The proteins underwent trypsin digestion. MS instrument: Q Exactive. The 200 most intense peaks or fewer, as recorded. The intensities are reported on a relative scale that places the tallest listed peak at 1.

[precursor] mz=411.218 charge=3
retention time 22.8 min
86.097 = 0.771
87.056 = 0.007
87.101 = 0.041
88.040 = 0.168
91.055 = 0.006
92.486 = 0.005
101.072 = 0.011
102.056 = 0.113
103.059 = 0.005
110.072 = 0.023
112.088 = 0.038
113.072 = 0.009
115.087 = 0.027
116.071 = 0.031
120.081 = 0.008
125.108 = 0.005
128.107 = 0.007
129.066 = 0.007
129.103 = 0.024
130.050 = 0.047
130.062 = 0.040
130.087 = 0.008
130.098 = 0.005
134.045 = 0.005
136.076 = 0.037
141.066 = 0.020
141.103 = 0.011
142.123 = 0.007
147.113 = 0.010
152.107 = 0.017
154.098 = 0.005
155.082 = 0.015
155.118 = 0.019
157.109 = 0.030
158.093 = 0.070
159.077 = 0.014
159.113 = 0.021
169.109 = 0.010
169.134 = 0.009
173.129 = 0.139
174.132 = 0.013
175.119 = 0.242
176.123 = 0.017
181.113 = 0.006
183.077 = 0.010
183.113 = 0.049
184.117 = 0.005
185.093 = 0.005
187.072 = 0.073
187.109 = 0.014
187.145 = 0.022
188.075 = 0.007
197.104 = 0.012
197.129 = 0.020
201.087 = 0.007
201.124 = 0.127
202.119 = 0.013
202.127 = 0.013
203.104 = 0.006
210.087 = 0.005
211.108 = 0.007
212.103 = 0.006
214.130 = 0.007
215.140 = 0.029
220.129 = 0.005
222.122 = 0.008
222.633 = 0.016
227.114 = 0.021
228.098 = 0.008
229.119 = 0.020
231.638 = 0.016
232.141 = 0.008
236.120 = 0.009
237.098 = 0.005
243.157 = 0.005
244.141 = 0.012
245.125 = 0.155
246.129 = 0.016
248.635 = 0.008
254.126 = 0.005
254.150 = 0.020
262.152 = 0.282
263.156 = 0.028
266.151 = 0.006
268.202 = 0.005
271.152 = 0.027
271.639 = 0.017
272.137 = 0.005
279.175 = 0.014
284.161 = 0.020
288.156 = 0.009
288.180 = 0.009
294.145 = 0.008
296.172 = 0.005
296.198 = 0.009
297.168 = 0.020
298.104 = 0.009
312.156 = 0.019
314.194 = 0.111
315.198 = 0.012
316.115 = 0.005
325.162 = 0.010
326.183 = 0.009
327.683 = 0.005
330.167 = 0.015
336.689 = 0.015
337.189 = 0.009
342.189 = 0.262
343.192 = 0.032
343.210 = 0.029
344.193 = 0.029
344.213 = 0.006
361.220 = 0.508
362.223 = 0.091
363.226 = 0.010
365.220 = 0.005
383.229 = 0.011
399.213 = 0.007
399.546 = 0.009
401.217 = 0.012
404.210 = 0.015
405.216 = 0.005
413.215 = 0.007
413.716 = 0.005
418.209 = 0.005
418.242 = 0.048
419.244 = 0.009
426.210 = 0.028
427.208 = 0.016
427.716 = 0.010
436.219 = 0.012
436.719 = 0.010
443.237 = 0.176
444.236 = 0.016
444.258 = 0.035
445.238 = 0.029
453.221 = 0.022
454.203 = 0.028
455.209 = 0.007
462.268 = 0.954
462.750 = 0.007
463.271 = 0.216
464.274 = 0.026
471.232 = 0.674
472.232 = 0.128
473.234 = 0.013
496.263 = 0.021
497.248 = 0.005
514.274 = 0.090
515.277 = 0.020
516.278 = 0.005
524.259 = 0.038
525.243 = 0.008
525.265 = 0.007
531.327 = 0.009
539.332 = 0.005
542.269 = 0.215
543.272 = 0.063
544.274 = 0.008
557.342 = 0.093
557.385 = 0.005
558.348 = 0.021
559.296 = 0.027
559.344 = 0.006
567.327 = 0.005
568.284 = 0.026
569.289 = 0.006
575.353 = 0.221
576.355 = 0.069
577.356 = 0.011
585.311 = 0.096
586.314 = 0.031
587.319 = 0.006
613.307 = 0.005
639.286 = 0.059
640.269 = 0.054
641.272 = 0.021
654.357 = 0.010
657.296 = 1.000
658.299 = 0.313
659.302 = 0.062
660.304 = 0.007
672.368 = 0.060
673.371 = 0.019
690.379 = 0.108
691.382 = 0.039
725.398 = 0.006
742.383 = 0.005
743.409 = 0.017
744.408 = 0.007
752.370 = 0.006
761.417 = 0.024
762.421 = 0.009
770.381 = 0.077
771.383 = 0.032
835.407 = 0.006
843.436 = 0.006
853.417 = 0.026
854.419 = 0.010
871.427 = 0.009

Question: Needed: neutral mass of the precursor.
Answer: In daltons, 1230.632, from (m/z − 1.00728) × 3.

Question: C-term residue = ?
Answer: Residue: arginine (R).

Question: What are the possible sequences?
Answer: RGGAEADLTVSR, 0.99

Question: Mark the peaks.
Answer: 86.10 -> imm(L/I), 87.10 -> imm(L/I) M+1, 88.04 -> imm(D), 101.07 -> int. GA-CO, 102.06 -> imm(E), 103.06 -> imm(E) M+1, 112.09 -> imm(R-NH3), 129.07 -> int. GA, 157.11 -> y1-H2O+, 158.09 -> y1-NH3+, 159.08 -> int. AD-CO, 159.11 -> int. VS-CO, 173.13 -> int. TV-CO, 174.13 -> int. TV-CO M+1, 175.12 -> y1+, 176.12 -> y1+ M+1, 181.11 -> y3++, 183.08 -> int. AE-H2O, 183.11 -> int. TV-H2O, 184.12 -> int. TV-H2O M+1, 187.07 -> int. AD, 187.11 -> int. VS, 187.15 -> int. LT-CO, 188.08 -> int. AD M+1, 197.10 -> b2-NH3+, 197.13 -> int. LT-H2O, 201.09 -> int. AE, 201.12 -> int. TV, 202.13 -> int. TV M+1, 214.13 -> b2+, 215.14 -> int. LT, 222.63 -> y4-H2O++, 227.11 -> b5-H2O++, 229.12 -> int. DL, 231.64 -> y4++, 232.14 -> y4++ M+1, 236.12 -> b5++, 243.16 -> a3+, 244.14 -> y2-H2O+, 245.13 -> y2-NH3+, 246.13 -> y2-NH3+ M+1, 254.13 -> b3-NH3+, 262.15 -> y2+, 263.16 -> y2+ M+1, 271.15 -> b3+, 271.64 -> b6++, 279.18 -> y5-H2O++, 288.16 -> int. TVS, 288.18 -> y5++, 298.10 -> int. EAD-H2O, 312.16 -> int. DLT-H2O, 314.19 -> a4+, 315.20 -> a4+ M+1, 316.12 -> int. EAD, 325.16 -> b4-NH3+, 330.17 -> int. DLT, 336.69 -> y6-H2O++, 337.19 -> y6-H2O++ M+1, 342.19 -> b4+, 343.19 -> b4+ M+1, 343.21 -> y3-H2O+, 344.21 -> y3-H2O+ M+1, 361.22 -> y3+, 362.22 -> y3+ M+1, 363.23 -> y3+ M+2, 427.21 -> b9-H2O++, 436.22 -> b9++, 436.72 -> b9++ M+1, 443.24 -> a5+, 444.26 -> y4-H2O+, 445.24 -> y4-NH3+, 453.22 -> b5-H2O+, 454.20 -> b5-NH3+, 455.21 -> b5-NH3+ M+1, 462.27 -> y4+, 463.27 -> y4+ M+1, 464.27 -> y4+ M+2, 471.23 -> b5+, 472.23 -> b5+ M+1, 473.23 -> b5+ M+2, 514.27 -> a6+, 515.28 -> a6+ M+1, 516.28 -> a6+ M+2, 524.26 -> b6-H2O+, 525.24 -> b6-NH3+, 525.27 -> b6-H2O+ M+1, 542.27 -> b6+, 543.27 -> b6+ M+1, 544.27 -> b6+ M+2, 557.34 -> y5-H2O+, 558.35 -> y5-H2O+ M+1, 575.35 -> y5+, 576.36 -> y5+ M+1, 577.36 -> y5+ M+2, 639.29 -> b7-H2O+, 640.27 -> b7-NH3+, 641.27 -> b7-NH3+ M+1, 657.30 -> b7+, 658.30 -> b7+ M+1, 659.30 -> b7+ M+2, 660.30 -> b7+ M+3, 672.37 -> y6-H2O+, 673.37 -> y6-H2O+ M+1, 690.38 -> y6+, 691.38 -> y6+ M+1, 742.38 -> a8+, 743.41 -> y7-H2O+, 744.41 -> y7-H2O+ M+1, 752.37 -> b8-H2O+, 761.42 -> y7+, 762.42 -> y7+ M+1, 770.38 -> b8+, 771.38 -> b8+ M+1, 843.44 -> a9+, 853.42 -> b9-H2O+, 854.42 -> b9-H2O+ M+1, 871.43 -> b9+